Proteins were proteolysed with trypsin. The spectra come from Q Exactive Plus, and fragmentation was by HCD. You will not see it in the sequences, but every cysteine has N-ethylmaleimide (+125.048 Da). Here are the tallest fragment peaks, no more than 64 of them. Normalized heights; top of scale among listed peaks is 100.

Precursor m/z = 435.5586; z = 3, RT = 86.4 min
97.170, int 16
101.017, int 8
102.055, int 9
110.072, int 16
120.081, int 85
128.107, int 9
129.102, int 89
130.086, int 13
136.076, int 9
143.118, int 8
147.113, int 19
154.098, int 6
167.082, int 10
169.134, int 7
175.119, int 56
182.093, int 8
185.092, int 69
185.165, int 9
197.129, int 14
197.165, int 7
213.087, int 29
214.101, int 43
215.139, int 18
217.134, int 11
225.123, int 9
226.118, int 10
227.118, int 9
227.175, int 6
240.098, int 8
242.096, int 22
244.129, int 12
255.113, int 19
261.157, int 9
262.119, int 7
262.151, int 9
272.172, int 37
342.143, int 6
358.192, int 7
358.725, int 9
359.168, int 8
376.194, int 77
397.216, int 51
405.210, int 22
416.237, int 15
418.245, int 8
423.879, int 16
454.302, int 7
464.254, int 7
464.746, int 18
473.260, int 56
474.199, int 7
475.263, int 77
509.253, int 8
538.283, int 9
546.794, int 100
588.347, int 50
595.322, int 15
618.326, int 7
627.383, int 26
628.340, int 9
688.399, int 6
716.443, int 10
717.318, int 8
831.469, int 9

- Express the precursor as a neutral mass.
  (m/z − 1.00728) × 3 = 1303.654 Da.

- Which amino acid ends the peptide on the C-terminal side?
  Arginine, written R.

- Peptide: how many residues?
  Number of residues: 11.

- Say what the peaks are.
  - y9++, 546.794
- immonium F, 120.081
- y4, 475.263
- y3, 376.194
- a2, 185.092
- y8++, 473.260
- y1, 175.119
- y10+++, 397.216
- y5, 588.347
- b2, 213.087
- y8-NH3++, 464.746
- y10++, 595.322
- y7++, 416.237
- internal DK, 244.129
- y6, 716.443
- y2, 262.151
- y6++, 358.725
- y9-NH3++, 538.283
- y7, 831.469
- b6++, 359.168
- b6, 717.318
- b4, 474.199
- y8-H2O++, 464.254
- internal FN, 262.119
- b3-H2O, 342.143

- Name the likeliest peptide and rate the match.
  DPFNDKLVNSR (0.99)